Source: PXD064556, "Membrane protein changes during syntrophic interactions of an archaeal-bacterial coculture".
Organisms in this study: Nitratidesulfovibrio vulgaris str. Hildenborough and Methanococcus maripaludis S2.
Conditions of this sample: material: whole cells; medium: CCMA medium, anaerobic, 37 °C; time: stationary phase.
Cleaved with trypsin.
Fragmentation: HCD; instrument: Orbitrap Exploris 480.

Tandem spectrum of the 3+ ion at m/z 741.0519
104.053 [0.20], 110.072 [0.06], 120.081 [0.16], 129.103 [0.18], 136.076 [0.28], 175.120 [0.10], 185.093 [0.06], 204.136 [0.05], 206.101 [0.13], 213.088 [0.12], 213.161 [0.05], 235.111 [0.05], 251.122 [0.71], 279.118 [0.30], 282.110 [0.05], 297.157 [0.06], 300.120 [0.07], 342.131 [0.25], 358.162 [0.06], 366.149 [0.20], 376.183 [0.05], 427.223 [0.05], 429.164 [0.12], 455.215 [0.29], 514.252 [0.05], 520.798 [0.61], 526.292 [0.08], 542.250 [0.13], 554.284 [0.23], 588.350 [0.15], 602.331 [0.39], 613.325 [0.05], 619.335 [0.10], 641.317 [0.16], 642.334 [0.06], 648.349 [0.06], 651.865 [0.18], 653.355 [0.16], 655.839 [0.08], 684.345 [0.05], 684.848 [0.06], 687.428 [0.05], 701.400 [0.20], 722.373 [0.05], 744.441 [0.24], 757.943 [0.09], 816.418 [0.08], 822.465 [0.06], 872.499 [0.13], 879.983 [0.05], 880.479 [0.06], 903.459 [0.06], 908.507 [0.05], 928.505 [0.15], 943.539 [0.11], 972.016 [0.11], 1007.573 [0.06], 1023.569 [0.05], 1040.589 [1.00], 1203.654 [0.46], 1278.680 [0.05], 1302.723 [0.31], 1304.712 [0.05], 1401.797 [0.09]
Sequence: MFSPDELVVYPAQGVGKVER
Assignment confidence: 99%
Mods: none; Monoisotopic mass: 2220.1249 Da; Mass error: +4.0 ppm; Explained intensity: 83%; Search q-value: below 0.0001; Taxon: Nitratidesulfovibrio vulgaris; Residues the ladder does not order: M1-F2, G14-V15, G16-E19
Matched peaks:
175.120: y1
588.350: y5
744.441: y7
872.499: y8
943.539: y9
1040.589: y10
520.798: y10(2+)
1203.654: y11
602.331: y11(2+)
1302.723: y12
651.865: y12(2+)
1401.797: y13
701.400: y13(2+)
757.943: y14(2+)
822.465: y15(2+)
879.983: y16(2+)
928.505: y17(2+)
619.335: y17(3+)
972.016: y18(2+)
648.349: y18(3+)
279.118: b2
366.149: b3
1023.569: y10-NH3
251.122: a2
185.093: internal SP
213.088: internal PD
213.161: internal LV
235.111: internal FS
282.110: internal SPD-H2O
297.157: internal PAQ
300.120: internal SPD
342.131: internal PDE
358.162: internal DEL
429.164: internal SPDE
455.215: internal PDEL
554.284: internal PDELV
653.355: internal PDELVV
104.053: imm M
120.081: imm F
136.076: imm Y
880.479: y16(2+)+i